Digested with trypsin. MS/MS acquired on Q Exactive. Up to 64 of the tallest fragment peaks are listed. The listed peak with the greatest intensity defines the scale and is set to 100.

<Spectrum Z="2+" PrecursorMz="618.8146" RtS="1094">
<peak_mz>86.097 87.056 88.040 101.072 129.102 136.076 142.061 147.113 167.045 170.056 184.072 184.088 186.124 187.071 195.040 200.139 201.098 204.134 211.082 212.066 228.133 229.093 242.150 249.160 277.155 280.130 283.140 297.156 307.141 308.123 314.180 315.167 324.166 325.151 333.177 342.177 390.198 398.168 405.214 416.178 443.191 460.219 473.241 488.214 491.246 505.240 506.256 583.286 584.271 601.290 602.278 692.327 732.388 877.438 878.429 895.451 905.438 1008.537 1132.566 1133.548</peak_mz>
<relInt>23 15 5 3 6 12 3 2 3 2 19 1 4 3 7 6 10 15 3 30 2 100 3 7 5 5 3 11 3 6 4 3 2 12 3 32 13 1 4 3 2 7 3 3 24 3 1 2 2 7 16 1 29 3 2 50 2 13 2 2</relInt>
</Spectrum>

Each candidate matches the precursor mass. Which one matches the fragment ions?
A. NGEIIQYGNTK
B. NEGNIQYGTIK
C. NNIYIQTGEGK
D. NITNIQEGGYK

C fits best.

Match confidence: confident
Explained peaks:
ion	m/z
y1	147.113
y2	204.134
y3	333.177
y4	390.198
y5	491.246
y7	732.388
y8	895.451
y9	1008.537
b2	229.093
b3	342.177
b4	505.240
y1-H2O	129.102
y2-H2O	186.124
y3-H2O	315.167
y6-NH3	602.278
y8-H2O	877.438
y8-NH3	878.429
b2-H2O	211.082
b2-NH3	212.066
b3-H2O	324.166
b3-NH3	325.151
b4-NH3	488.214
a1	87.056
a2	201.098
a3	314.180
int GE	187.071
int NI-CO	200.139
int NI	228.133
int IQ	242.150
int IY-CO	249.160
int IY	277.155
int YIQ	405.214
int QTGE	416.178
L/I immonium	86.097
Q immonium	101.072
Y immonium	136.076